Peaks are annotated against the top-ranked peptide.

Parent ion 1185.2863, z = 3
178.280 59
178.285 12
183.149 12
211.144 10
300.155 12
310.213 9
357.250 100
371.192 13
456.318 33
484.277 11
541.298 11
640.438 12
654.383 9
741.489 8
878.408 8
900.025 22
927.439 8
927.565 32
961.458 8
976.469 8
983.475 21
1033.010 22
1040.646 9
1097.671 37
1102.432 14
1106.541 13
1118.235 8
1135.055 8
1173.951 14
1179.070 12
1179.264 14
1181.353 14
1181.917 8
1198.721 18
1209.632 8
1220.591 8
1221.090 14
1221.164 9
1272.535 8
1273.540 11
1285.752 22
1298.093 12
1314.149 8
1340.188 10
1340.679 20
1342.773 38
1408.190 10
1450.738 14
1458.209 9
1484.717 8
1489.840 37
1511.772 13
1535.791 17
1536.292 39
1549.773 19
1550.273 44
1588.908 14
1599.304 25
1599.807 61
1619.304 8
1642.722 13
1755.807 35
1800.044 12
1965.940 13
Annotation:
m/z 357.25: y3
m/z 456.32: y4
m/z 640.44: y6
m/z 741.49: y7
m/z 927.57: y8
m/z 1040.65: y9
m/z 1097.67: y10
m/z 1198.72: y11
m/z 1285.75: y12
m/z 1342.77: y13
m/z 1489.84: y14
m/z 1588.91: y15
m/z 900.03: y17++
m/z 1450.74: y26++
m/z 1535.79: y28++
m/z 300.16: b3
m/z 371.19: b4
m/z 484.28: b5
m/z 541.30: b6
m/z 654.38: b7
m/z 1642.72: b15
m/z 1755.81: b16
m/z 878.41: b16++
m/z 1965.94: b18
m/z 983.48: b18++
m/z 1033.01: b19++
m/z 1106.54: b20++
m/z 1135.06: b21++
m/z 1314.15: b25++
m/z 1549.77: b29++
m/z 1599.30: b30++
m/z 183.15: internal LP-CO
m/z 211.14: internal LP
m/z 310.21: internal PIV
m/z 1536.29: y28++ iso1
m/z 1550.27: b29++ iso1
m/z 1599.81: b30++ iso1
Best hit: LADALGITDEDFHEDLPIVFGSTGIWTAIVPLK
Match confidence: 99%
Other contenders: none close
Mods: none
Mass error: -0.6 ppm
Intensity explained: 71%
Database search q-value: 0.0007
Source protein: Uncharacterized isomerase YfhB (yfhB, O31570)
Organism: Bacillus subtilis
Precursor neutral mass: 3552.837 Da
Order not shown by the fragments: L1-D3, T8-D15, P17-I18, A28-I29, P31-K33

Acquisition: Species of origin: Bacillus subtilis subsp. subtilis str. 168. Experimental condition: strain: 168; material: cells, soluble proteome; treatment: in-cell crosslinking with DSSO; extract: crosslinked peptides enriched by cation exchange and size exclusion chromatography. The digesting enzyme was trypsin. Which instrument? Orbitrap Fusion Lumos.